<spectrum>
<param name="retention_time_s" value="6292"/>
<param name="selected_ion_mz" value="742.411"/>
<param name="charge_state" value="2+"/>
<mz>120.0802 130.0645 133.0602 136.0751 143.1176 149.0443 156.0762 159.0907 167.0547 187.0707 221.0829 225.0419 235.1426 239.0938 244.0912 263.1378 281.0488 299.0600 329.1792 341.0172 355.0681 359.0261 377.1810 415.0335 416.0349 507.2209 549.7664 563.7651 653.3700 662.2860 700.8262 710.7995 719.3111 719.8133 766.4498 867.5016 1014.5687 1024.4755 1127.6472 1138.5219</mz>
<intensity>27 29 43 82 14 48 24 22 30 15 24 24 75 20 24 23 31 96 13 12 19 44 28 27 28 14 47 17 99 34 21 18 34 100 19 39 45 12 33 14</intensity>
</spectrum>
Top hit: GEGILFTLPGGIPGR [99%]
Modifications: none
Monoisotopic mass: 1482.8195 Da
Backbone bonds with an ion: 7 of 14
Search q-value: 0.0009
Observed mass: 1482.807 Da
Residues the ladder does not order: G1-E2, P9-R15
Ions assigned: 120.0802 -> F immonium; 187.0707 -> b2+; 244.0912 -> b3+; 653.3700 -> y7+; 766.4498 -> y8+; 867.5016 -> y9+; 1014.5687 -> y10+; 1127.6472 -> y11+

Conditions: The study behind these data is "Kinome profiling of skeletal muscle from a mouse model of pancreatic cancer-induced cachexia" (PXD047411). Sample source (organism): Mus musculus. Conditions of this sample: strain: C57BL/6J; material: quadriceps muscle; extract: multiplexed kinase inhibitor bead enrichment. Proteins were cut into peptides with trypsin. The fragmentation method was HCD, and the measurements were made on Q Exactive HF.